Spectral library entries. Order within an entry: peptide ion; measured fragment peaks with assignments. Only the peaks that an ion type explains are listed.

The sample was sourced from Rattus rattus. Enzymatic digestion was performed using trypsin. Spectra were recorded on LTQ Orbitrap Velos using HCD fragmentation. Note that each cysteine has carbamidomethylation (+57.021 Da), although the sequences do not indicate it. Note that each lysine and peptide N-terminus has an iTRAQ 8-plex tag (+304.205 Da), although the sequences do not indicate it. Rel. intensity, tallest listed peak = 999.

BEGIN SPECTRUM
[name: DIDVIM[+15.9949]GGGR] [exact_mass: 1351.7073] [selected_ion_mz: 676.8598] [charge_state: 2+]
112.087|231 Imm-R-NH3
158.093|588 y1-NH3
175.119|628 y1
201.124|301 int. ID-CO
215.115|140 y2-NH3
229.118|344 int. ID
232.141|103 y2
272.137|157 y3-NH3
289.162|113 y3
329.158|184 y4-NH3
346.184|296 y4
420.236|999 b1
429.221|167 y5-CH4SO
533.321|124 b2
542.309|84 y6-CH4SO
641.374|293 y7-CH4SO
648.348|678 b3
END SPECTRUM
P(correct): 0.99

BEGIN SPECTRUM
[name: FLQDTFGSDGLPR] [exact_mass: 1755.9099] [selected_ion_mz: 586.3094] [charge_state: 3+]
101.071|85 Imm-Q
175.119|53 y1
189.087|43 int. DT-CO
199.071|46 int. DT-H2O
217.082|53 int. DT
242.150|69 int. LQ
244.093|87 int. QD
255.145|182 y2-NH3
272.172|240 y2
305.210|73 cleaved tag
357.177|56 int. LQD
424.283|94 a1
442.277|625 y4
452.277|990 b1
537.367|89 a2
557.304|195 y5
565.362|546 b2
644.336|233 y6
683.347|116 y7-H2O
693.420|276 b3
701.357|999 y7
808.448|349 b4
830.415|46 y8-H2O
848.426|421 y8
891.484|254 b5-H2O
909.494|205 b5
949.473|121 y9
1046.488|60 y10-H2O
1056.566|46 b6
1064.501|126 y10
1372.666|59 b10
END SPECTRUM
P(correct): 0.99

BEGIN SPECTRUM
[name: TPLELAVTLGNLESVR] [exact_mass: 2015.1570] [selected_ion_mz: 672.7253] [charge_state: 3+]
102.055|115 Imm-E
158.092|97 y1-NH3
172.072|113 int. GN
175.119|299 y1
183.113|63 int. VT-H2O
183.149|64 int. PL-CO
187.144|143 int. TL-CO
201.124|72 int. VT
211.144|98 int. PL
215.139|97 int. TL
257.161|64 y2-NH3
274.187|63 y2
285.157|109 int. LGN
340.187|215 int. PLE
343.209|166 y3-H2O
361.220|175 y3
406.257|718 b1
490.261|106 y4
603.348|68 y5
616.394|282 b3
745.436|999 b4
757.387|60 y7-NH3
774.410|494 y7
858.521|176 b5
887.496|160 y8
929.557|152 b6
988.541|184 y9
END SPECTRUM
P(correct): 0.99

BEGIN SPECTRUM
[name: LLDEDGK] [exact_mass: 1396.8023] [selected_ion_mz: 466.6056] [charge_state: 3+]
102.055|186 Imm-E
226.161|53 y1(2+)
305.209|211 cleaved tag
390.298|167 a1
418.293|999 b1
451.314|149 y1
503.382|42 a2
508.336|284 y2
531.377|116 b2
623.362|101 y3
646.404|230 b3
END SPECTRUM
P(correct): 0.99

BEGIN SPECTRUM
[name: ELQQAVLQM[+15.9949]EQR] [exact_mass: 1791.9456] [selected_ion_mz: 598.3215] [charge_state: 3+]
101.071|249 Imm-Q
158.092|41 y1-NH3
175.119|154 y1
242.150|115 int. LQ
286.151|74 y2-NH3
303.177|194 y2
406.258|65 a1
432.220|64 y3
434.252|999 b1
515.257|110 y4-CH4SO
519.341|82 a2
529.324|43 b2-H2O
547.336|413 b2
579.255|40 y4
643.316|182 y5-CH4SO
647.401|42 a3
675.395|287 b3
707.315|41 y5
756.400|320 y6-CH4SO
803.453|149 b4
820.397|45 y6
855.469|171 y7-CH4SO
874.492|112 b5
926.505|95 y8-CH4SO
END SPECTRUM
P(correct): 0.99